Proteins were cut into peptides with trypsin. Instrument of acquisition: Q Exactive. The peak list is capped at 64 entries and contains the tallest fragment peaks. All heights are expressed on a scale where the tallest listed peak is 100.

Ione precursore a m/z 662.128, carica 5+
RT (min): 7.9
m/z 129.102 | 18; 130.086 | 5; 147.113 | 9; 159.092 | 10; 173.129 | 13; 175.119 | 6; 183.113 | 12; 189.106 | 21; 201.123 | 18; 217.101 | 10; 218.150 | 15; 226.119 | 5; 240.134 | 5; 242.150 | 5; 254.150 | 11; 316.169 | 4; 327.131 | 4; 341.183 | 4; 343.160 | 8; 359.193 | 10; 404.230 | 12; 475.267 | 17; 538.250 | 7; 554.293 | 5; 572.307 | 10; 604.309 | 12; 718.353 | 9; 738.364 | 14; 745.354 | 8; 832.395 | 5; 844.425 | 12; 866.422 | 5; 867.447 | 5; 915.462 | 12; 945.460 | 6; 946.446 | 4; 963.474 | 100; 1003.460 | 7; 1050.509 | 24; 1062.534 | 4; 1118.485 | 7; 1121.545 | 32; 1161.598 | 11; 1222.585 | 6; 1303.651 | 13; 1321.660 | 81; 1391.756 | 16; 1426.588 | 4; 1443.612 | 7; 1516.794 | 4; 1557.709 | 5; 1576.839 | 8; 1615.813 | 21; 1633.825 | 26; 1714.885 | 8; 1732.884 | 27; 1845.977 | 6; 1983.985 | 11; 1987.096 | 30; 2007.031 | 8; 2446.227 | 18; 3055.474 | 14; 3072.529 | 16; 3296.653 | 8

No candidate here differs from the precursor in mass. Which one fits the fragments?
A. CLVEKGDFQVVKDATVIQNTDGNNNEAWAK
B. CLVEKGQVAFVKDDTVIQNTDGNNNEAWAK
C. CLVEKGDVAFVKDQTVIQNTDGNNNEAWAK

The answer is C.

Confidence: 99%
Peak assignments: y(1)+ +K (147.113), y(2)+ +A (218.150), y(3)+ +W (404.230), y(4)+ +A (475.267), y(5)+ +E (604.309), y(6)+ +N (718.353), y(7)+ +N (832.395), y(8)+ +N (946.446), y(9)+ +G (1003.460), y(10)+ +D (1118.485), b(2)+ +CL (217.101), b(3)+ +V (316.169), b(7)+ (745.354), b(8)+ +V (844.425), b(9)+ +A (915.462), b(10)+ +F (1062.534), b(11)+ +V (1161.598), b(15)+ (1633.825), b(16)+ +V (1732.884), b(17)+ +I (1845.977), y(1)-H2O+ (129.102), y(1)-NH3+ (130.086), y(2)-NH3+ (201.123), y(28)-H2O+ (3072.529), b(15)-H2O+ (1615.813), b(16)-H2O+ (1714.885), a(2)+ (189.106), GDVA internal (343.160), immonium W (159.092)